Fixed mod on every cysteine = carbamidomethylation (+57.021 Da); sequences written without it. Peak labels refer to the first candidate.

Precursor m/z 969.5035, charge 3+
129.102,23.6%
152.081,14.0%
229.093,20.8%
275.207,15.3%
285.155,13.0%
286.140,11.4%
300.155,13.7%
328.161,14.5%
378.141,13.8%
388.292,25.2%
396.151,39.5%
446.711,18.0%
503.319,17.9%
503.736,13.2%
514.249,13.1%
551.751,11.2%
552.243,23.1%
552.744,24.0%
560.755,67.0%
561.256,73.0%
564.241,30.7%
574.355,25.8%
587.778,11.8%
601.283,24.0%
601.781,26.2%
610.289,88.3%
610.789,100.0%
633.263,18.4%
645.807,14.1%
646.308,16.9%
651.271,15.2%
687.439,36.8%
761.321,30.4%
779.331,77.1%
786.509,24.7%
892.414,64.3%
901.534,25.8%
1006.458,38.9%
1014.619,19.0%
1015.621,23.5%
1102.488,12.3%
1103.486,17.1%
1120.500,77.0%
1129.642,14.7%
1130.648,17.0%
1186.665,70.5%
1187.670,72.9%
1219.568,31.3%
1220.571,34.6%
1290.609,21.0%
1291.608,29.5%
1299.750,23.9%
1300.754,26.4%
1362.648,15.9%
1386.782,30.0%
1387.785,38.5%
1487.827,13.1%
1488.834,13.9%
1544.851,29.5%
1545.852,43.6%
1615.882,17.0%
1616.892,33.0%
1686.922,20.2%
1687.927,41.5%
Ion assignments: no assignments
Hits: unassigned

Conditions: The sample material stems from Prevotella intermedia ATCC 25611 = DSM 20706. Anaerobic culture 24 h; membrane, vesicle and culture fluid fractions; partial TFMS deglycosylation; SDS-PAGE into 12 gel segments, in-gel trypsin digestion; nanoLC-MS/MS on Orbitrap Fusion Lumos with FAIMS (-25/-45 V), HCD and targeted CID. The sample: strain: ATCC 25611; medium: brain-heart infusion and tryptic soy broth with hemin, vitamin K and cysteine; time: 24 h growth. Digestion was done with trypsin. Acquisition was done on Orbitrap Fusion Lumos.